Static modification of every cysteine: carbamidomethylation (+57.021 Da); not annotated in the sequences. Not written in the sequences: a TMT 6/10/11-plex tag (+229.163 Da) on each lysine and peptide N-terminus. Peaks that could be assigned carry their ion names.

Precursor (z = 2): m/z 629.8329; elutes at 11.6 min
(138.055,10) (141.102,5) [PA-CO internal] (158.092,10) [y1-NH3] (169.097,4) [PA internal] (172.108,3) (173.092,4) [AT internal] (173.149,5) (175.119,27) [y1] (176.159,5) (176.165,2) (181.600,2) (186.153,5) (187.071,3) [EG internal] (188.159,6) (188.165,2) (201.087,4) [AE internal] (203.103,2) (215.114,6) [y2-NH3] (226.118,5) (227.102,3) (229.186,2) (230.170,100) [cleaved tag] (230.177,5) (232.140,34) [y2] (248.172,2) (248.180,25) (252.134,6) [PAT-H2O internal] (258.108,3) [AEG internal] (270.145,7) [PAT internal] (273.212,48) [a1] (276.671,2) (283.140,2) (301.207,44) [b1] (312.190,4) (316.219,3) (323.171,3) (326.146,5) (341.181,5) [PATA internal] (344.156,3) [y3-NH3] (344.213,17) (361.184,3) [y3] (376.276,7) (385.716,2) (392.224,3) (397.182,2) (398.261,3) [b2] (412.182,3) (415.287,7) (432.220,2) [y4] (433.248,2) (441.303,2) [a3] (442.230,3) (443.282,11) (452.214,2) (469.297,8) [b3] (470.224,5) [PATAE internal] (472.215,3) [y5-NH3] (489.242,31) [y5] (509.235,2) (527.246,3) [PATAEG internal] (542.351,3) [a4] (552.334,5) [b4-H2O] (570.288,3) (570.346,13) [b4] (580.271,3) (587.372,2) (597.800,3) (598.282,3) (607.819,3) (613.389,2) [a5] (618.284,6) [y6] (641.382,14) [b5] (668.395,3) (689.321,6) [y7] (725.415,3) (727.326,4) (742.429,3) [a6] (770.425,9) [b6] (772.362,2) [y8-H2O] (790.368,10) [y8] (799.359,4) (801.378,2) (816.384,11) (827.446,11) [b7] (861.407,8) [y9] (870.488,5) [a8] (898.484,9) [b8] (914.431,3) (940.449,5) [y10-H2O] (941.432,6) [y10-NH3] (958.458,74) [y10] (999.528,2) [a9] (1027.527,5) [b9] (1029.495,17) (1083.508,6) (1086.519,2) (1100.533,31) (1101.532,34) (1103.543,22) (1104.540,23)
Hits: {"APATAEGAEGR": "99%"}
PTMs: only the fixed ones | Share of listed intensity explained: 62% | Bonds covered: 10 of 10 | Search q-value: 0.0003 | Species: Rattus norvegicus | Measured neutral mass: 1257.651 Da

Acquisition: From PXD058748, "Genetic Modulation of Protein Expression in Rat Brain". The analysed material came from Rattus norvegicus. Recorded for this sample: material: whole brain. The digest was prepared with trypsin. How were the spectra acquired? On Orbitrap Fusion, using HCD.